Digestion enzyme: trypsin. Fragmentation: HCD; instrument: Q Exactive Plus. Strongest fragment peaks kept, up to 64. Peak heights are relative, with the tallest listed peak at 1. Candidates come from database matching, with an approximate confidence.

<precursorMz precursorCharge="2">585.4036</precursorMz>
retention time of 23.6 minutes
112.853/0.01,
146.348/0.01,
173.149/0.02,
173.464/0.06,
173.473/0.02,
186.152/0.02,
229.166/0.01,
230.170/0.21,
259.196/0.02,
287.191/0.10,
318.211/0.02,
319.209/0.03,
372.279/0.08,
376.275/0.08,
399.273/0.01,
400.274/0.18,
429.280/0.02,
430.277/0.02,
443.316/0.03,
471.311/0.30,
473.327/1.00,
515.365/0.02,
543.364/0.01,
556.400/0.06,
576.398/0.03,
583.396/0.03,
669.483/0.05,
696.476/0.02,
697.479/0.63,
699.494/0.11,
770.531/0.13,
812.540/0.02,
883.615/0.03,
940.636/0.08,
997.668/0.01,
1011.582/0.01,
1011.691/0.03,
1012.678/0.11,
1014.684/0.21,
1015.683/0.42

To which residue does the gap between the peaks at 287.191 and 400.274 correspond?
The gap amounts to 113.083; the matching residue is leucine or isoleucine (L/I) at residue mass 113.084.

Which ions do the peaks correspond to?
376.275 (y1 +K(tmt)), 473.327 (y2 +P), 699.494 (y4 +II), 770.531 (y5 +A), 883.615 (y6 +L), 287.191 (b1 +(tmt)-G), 400.274 (b2 +L), 471.311 (b3 +A), 697.479 (b5 +II), 259.196 (a1), 372.279 (a2), 443.316 (a3), 669.483 (a5), 576.398 (p-H2O++), 230.170 (cleaved tag)

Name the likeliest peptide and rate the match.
{"(tmt)-GLAIIPK(tmt)": "95%"}

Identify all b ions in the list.
b1, b2, b3 and b5.

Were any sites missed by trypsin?
The peptide contains none.

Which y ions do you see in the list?
y1, y2, y4, y5 and y6.